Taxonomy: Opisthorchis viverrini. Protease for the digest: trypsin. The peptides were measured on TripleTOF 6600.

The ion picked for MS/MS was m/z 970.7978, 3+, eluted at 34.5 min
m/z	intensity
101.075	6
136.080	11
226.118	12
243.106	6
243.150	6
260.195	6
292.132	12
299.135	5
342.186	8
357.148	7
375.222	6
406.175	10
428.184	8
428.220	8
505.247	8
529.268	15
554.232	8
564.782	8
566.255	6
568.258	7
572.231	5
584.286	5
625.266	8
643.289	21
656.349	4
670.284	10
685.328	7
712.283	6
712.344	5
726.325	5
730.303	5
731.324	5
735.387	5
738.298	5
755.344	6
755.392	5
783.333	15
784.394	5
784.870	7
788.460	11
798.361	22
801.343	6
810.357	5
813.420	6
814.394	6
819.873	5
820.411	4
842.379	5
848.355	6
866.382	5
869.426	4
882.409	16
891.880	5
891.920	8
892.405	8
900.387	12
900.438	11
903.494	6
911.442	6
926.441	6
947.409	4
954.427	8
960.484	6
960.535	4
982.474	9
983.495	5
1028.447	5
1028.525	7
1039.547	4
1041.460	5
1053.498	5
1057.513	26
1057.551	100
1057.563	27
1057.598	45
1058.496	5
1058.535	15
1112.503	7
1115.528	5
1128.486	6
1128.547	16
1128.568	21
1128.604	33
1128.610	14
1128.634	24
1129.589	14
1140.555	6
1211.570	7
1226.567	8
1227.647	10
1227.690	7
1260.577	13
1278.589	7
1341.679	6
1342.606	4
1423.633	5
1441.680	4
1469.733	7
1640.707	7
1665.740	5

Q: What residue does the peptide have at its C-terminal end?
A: The residue is lysine (K).

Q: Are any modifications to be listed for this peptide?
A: No.

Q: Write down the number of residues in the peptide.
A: It contains 28 residues.

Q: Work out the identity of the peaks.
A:
| m/z | ion |
|---|---|
| 260.195 | y2 |
| 375.222 | y3 |
| 788.460 | y7 |
| 903.494 | y8 |
| 960.484 | y9 |
| 1057.551 | y10 |
| 1128.604 | y11 |
| 1227.647 | y12 |
| 1341.679 | y13 |
| 1469.733 | y14 |
| 735.387 | y14^2 |
| 643.289 | b7 |
| 801.343 | b9 |
| 900.438 | b10 |
| 1115.528 | b12 |
| 1278.589 | b13 |
| 1039.547 | y10-H2O |
| 554.232 | b6-H2O |
| 625.266 | b7-H2O |
| 783.333 | b9-H2O |
| 882.409 | b10-H2O |
| 1260.577 | b13-H2O |
| 1423.633 | b14-H2O |
| 1665.740 | b16-H2O |
| 226.118 | internal APG |
| 406.175 | internal YQN |

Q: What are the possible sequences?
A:
- GSAPQMASAVQSYYQNVAPGDSNLVDLK (0.99)

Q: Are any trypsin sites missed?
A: No missed sites.

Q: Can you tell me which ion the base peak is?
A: The signal at m/z 1057.551 is annotated y10: the last 10 residues (PGDSNLVDLK), charge 1+.

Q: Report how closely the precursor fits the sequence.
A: Expected m/z 970.8028; deviation -5.1 ppm.